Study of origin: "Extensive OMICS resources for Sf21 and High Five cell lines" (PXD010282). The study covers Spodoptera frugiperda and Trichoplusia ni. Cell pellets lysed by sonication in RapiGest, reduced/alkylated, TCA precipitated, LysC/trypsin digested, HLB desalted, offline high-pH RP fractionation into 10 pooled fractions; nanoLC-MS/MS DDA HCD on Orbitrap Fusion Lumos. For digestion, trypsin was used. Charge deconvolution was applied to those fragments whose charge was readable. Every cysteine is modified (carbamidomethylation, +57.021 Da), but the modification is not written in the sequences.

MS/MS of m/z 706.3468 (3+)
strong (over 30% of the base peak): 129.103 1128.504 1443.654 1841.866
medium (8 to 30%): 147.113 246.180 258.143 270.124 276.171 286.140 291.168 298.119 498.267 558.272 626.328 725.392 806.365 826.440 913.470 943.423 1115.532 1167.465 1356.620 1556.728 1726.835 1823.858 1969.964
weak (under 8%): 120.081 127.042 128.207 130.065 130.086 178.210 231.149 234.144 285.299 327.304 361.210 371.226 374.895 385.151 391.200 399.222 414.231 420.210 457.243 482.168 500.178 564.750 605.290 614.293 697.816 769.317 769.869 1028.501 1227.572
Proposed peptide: FKN(+0.98)GLISEVGQHSNNAEGSK, high, 98%
Modified residues: deamidation on N3; Elemental formula: C89H141N27O33; Calculated mass: 2116.0185 Da; Precursor error: +0.0 ppm; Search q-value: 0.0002; Measured neutral mass: 2116.019 Da; Stretches of unproven order: G4-L5, G10-Q11, S13-N14, N15-A16
Fragment annotation: immonium F = 120.081; y(1)-H2O = 129.103; y(1)-NH3 = 130.086; y(1) = 147.113; y(2) = 234.144; b(2) = 276.171; internal N(+0.98)GL = 286.140; y(3) = 291.168; internal GLIS = 371.226; b(3) = 391.200; internal N(+0.98)GLI = 399.222; y(4) = 420.210; y(11)++ = 564.750; y(6) = 605.290; y(12)++ = 614.293; y(15)-H2O++ = 769.869; y(8) = 806.365; y(9) = 943.423; y(11) = 1128.504; y(12) = 1227.572; y(13) = 1356.620; y(14) = 1443.654; y(15) = 1556.728; y(17) = 1726.835; y(18)-H2O = 1823.858; y(18) = 1841.866; y(19) = 1969.964